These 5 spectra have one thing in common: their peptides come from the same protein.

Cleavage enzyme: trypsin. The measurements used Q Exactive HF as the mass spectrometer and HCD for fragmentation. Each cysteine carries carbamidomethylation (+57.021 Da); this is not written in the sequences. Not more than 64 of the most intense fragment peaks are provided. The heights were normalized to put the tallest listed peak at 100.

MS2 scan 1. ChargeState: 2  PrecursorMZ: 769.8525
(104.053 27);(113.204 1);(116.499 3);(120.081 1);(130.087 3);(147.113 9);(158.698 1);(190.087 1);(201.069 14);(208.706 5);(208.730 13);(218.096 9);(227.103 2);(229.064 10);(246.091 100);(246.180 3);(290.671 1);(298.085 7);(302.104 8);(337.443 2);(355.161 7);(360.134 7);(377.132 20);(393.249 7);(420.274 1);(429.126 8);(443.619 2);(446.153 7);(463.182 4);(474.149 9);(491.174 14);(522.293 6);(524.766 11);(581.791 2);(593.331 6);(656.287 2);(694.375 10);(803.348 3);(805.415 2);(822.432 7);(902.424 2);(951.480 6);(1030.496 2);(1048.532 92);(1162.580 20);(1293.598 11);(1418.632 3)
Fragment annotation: 147.113 -> y(1) +K, 246.180 -> y(2) +V, 393.249 -> y(3) +F, 522.293 -> y(4) +E, 593.331 -> y(5) +A, 694.375 -> y(6) +T, 822.432 -> y(7) +Q, 951.480 -> y(8) +E, 1048.532 -> y(9) +P, 524.766 -> y(9)++, 1162.580 -> y(10) +N, 581.791 -> y(10)++, 1293.598 -> y(11) +M, 246.091 -> b(2) +MN, 377.132 -> b(3) +M, 491.174 -> b(4) +N, 130.087 -> y(1)-NH3, 805.415 -> y(7)-NH3, 229.064 -> b(2)-NH3, 474.149 -> b(4)-NH3, 218.096 -> a(2), 463.182 -> a(4), 227.103 -> int(PE), 355.161 -> int(PEQ), 360.134 -> int(NMN), 656.287 -> int(PEQTAE), 104.053 -> imm. M, 120.081 -> imm. F
Best hit: MNMNPEQTAEFVK
Confidence in the match: very strong

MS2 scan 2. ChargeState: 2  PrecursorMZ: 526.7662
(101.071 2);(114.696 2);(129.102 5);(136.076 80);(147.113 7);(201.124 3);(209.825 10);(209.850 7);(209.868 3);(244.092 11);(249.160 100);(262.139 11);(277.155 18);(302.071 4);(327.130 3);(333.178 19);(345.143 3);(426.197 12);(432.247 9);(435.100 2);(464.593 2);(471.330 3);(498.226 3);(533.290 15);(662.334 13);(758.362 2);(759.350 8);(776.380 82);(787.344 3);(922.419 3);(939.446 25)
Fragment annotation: 147.113 -> y(1) +K, 262.139 -> y(2) +D, 333.178 -> y(3) +A, 432.247 -> y(4) +V, 533.290 -> y(5) +T, 662.334 -> y(6) +E, 776.380 -> y(7) +N, 939.446 -> y(8) +Y, 277.155 -> b(2) +LY, 129.102 -> y(1)-H2O, 758.362 -> y(7)-H2O, 759.350 -> y(7)-NH3, 922.419 -> y(8)-NH3, 249.160 -> a(2), 201.124 -> int(TV), 244.092 -> int(NE), 327.130 -> int(NET-H2O), 345.143 -> int(NET), 136.076 -> imm. Y
Best hit: LYNETVADK
Confidence in the match: very strong

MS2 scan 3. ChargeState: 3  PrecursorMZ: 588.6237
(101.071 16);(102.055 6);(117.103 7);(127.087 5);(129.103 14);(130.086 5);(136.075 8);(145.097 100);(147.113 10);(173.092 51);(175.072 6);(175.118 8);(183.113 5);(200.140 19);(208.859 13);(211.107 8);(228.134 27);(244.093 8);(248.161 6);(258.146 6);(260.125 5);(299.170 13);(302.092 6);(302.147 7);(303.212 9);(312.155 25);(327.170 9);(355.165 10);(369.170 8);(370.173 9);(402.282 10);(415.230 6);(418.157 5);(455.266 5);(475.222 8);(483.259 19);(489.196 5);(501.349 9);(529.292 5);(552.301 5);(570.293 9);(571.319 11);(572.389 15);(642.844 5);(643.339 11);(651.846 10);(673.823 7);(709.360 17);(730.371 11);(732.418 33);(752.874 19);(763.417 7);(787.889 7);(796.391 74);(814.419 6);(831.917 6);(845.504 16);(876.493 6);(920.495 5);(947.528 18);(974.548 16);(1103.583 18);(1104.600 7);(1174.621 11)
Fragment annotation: 147.113 -> y(1) +K, 303.212 -> y(2) +R, 402.282 -> y(3) +V, 501.349 -> y(4) +V, 572.389 -> y(5) +A, 732.418 -> y(6) +C, 845.504 -> y(7) +I, 974.548 -> y(8) +E, 1103.583 -> y(9) +E, 552.301 -> y(9)++, 1174.621 -> y(10) +A, 651.846 -> y(11)++ +Q, 709.360 -> y(12)++ +D, 752.874 -> y(13)++ +S, 796.391 -> y(14)++ +S, 831.917 -> y(15)++ +A, 173.092 -> b(2) +TA, 260.125 -> b(3) +S, 129.103 -> y(1)-H2O, 130.086 -> y(1)-NH3, 642.844 -> y(11)-H2O++, 643.339 -> y(11)-NH3++, 145.097 -> a(2), 175.072 -> int(SS), 244.093 -> int(DQ), 418.157 -> int(SSDQ), 101.071 -> imm. Q, 102.055 -> imm. E
Best hit: TASSDQAEEICAVVRK
Confidence in the match: very strong

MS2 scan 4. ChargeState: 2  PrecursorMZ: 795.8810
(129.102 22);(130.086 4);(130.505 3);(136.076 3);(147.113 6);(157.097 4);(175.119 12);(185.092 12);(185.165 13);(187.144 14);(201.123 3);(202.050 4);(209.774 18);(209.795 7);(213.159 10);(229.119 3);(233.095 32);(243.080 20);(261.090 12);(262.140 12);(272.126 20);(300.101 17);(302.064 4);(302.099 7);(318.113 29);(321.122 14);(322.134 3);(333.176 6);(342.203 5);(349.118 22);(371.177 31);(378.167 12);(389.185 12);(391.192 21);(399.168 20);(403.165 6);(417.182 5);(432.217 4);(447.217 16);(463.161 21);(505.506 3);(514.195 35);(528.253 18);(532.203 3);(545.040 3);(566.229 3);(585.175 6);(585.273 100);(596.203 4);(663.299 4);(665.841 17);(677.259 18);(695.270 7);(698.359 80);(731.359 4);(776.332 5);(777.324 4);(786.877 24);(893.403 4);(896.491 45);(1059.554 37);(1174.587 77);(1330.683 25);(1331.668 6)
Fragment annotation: 175.119 -> y(1) +R, 391.192 -> y(3) +SE, 528.253 -> y(4) +H, 585.273 -> y(5) +G, 698.359 -> y(6) +I, 896.491 -> y(8) +VV, 1059.554 -> y(9) +Y, 1174.587 -> y(10) +D, 1330.683 -> y(12) +GV, 665.841 -> y(12)++, 731.359 -> y(13)++ +M, 261.090 -> b(2) +EM, 318.113 -> b(3) +G, 417.182 -> b(4) +V, 532.203 -> b(5) +D, 695.270 -> b(6) +Y, 893.403 -> b(8) +VV, 243.080 -> b(2)-H2O, 300.101 -> b(3)-H2O, 399.168 -> b(4)-H2O, 514.195 -> b(5)-H2O, 677.259 -> b(6)-H2O, 776.332 -> b(7)-H2O, 233.095 -> a(2), 389.185 -> a(4), 786.877 -> precursor-H2O++, 129.102 -> int(GV-CO), 157.097 -> int(GV), 185.165 -> int(VI-CO), 213.159 -> int(VI), 272.126 -> int(GVD), 378.167 -> int(VDY), 403.165 -> int(MGVD), 136.076 -> imm. Y
Best hit: EMGVDYVVIGHSER
Confidence in the match: very strong

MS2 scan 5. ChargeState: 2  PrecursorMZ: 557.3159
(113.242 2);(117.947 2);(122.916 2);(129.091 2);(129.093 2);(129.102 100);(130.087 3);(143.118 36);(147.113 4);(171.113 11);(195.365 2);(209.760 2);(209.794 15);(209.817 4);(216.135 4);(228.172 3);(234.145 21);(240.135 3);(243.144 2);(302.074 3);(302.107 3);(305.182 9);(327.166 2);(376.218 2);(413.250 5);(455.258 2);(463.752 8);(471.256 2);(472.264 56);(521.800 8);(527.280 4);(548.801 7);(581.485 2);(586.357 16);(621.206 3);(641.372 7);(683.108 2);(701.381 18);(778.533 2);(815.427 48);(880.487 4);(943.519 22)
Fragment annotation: 147.113 -> y(1) +K, 234.145 -> y(2) +S, 305.182 -> y(3) +A, 376.218 -> y(4) +A, 586.357 -> y(6) +LP, 701.381 -> y(7) +D, 815.427 -> y(8) +N, 943.519 -> y(9) +K, 472.264 -> y(9)++, 521.800 -> y(10)++ +V, 171.113 -> b(2) +AV, 413.250 -> b(4) +KN, 880.487 -> b(9), 129.102 -> y(1)-H2O, 130.087 -> y(1)-NH3, 216.135 -> y(2)-H2O, 455.258 -> y(5)-H2O, 463.752 -> y(9)-NH3++, 143.118 -> a(2), 548.801 -> precursor-NH3++, 228.172 -> int(VK), 240.135 -> int(PAA), 243.144 -> int(KN), 327.166 -> int(PAAS), 471.256 -> int(KNDL)
Best hit: AVKNDLPAASK
Confidence in the match: very strong

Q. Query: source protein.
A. Triosephosphate isomerase (tpiA, A0A3S6QSM0, Liquorilactobacillus hordei).

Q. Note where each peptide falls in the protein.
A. MNMNPEQTAEFVK (12-24), AVKNDLPAASK (25-35), EMGVDYVVIGHSER (85-98), TASSDQAEEICAVVRK (177-192), LYNETVADK (197-205).

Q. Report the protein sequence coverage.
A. 25% of the protein: 63 of 251 residues.